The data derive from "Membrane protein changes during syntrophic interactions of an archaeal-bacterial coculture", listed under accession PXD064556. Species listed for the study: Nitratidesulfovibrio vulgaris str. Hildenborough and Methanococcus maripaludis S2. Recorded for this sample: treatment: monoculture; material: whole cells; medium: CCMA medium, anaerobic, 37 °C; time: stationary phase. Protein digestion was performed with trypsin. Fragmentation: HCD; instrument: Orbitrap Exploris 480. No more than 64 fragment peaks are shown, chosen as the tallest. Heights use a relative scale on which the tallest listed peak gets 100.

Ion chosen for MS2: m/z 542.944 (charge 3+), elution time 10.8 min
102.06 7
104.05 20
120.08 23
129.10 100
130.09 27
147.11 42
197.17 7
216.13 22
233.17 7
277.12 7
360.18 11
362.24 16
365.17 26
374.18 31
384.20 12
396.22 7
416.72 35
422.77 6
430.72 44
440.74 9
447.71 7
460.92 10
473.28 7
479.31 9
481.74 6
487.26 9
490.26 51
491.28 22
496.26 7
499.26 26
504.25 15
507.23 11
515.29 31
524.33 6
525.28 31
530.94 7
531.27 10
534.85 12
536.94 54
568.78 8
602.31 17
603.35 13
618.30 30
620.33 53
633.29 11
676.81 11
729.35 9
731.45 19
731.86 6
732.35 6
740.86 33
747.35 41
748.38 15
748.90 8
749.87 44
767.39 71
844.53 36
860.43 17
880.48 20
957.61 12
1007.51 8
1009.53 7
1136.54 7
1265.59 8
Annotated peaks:
imm. E	102.06
imm. M	104.05
imm. F	120.08
y1-H2O	129.10
y1-NH3	130.09
y1	147.11
int. SK	216.13
int. FE	277.12
y3	362.24
b6-H2O^2	365.17
b6^2	374.18
y6^2	384.20
b7^2	430.72
y7^2	440.74
y11^3	460.92
y4-H2O	473.28
int. DRSK	487.26
y4	491.28
y8-H2O^2	496.26
b8^2	504.25
precursor-H2O^3	536.94
b9^2	568.78
y5-H2O	602.31
b5	618.30
y5	620.33
b10^2	633.29
b11^2	676.81
b12-H2O^2	731.86
b12-NH3^2	732.35
b12^2	740.86
b6	747.35
y6	767.39
b7	860.43
y7	880.48
b8	1007.51
y8	1009.53
b9	1136.54
b10	1265.59
Peptide: MDRSKELFEESKK
Match probability: 99%
Modifications: none
Intensity explained: 66%
Cleavages seen: 9 of 12
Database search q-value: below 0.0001
Taxon: Methanococcus maripaludis
Residues whose order the peaks leave open: M1-D2, R3-K5